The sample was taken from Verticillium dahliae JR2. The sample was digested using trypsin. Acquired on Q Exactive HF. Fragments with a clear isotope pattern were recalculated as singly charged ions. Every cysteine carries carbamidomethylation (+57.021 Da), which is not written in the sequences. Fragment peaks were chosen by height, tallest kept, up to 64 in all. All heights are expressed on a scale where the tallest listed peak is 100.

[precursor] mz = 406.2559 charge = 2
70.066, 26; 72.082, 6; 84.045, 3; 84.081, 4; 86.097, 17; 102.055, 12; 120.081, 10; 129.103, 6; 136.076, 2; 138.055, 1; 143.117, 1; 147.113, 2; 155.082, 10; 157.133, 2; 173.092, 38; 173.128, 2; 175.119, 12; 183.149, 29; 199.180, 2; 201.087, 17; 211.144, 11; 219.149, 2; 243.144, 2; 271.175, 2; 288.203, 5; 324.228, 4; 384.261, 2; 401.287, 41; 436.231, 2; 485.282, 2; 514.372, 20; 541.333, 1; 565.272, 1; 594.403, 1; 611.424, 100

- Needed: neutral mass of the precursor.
  It is 810.497 Da, since (m/z − 1.00728) × 2 gives that value.

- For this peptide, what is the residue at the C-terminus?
  Arginine, symbol R.

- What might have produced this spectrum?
    AEPILLR, 99%

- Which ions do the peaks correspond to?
  immonium P 70.066
immonium E-H2O 84.045
immonium L/I 86.097
immonium E 102.055
a2 173.092
y1 175.119
PI-CO internal 183.149
b2 201.087
PI internal 211.144
y2-NH3 271.175
y2 288.203
PIL internal 324.228
y3-NH3 384.261
y3 401.287
y4 514.372
y5-NH3 594.403
y5 611.424